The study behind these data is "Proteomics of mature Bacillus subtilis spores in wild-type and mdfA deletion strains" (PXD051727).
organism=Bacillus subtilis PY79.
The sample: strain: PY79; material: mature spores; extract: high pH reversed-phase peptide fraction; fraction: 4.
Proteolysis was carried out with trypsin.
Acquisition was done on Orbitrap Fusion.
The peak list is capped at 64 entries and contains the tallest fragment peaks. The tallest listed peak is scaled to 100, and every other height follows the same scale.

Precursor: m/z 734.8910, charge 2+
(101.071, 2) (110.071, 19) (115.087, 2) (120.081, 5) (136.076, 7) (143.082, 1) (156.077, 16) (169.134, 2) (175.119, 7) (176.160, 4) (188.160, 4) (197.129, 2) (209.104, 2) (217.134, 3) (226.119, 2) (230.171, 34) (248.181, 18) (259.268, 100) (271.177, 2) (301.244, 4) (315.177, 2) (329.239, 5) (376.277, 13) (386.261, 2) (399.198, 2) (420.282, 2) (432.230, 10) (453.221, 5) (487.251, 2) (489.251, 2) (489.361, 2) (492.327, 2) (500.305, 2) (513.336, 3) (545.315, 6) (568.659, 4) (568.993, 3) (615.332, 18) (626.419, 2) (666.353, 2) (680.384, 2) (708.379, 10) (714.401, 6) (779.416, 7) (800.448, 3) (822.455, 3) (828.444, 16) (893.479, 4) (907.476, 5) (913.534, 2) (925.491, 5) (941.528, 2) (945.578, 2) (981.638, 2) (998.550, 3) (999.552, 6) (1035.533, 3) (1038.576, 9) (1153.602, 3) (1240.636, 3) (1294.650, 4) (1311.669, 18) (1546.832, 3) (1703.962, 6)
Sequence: (+229.16)-VGNDVNIGPFAH
Match probability: 99%
Theoretical neutral mass: 1467.7673 Da; Protein's organism: Bacillus subtilis; Residues the ladder does not order: P9-A11
Interpreted peaks:
| m/z | ion |
|---|---|
| 230.17 | whole tag |
| 110.07 | immonium H |
| 615.33 | b4 |
| 828.44 | b6 |
| 156.08 | y1 |
| 714.40 | b5 |
| 329.24 | b1 |
| 120.08 | immonium F |
| 301.24 | a1 |
| 800.45 | a6 |
| 998.55 | b8 |
| 941.53 | b7 |
| 209.10 | y2-H2O |
| 913.53 | a7 |
| 386.26 | b2 |
| 500.31 | b3 |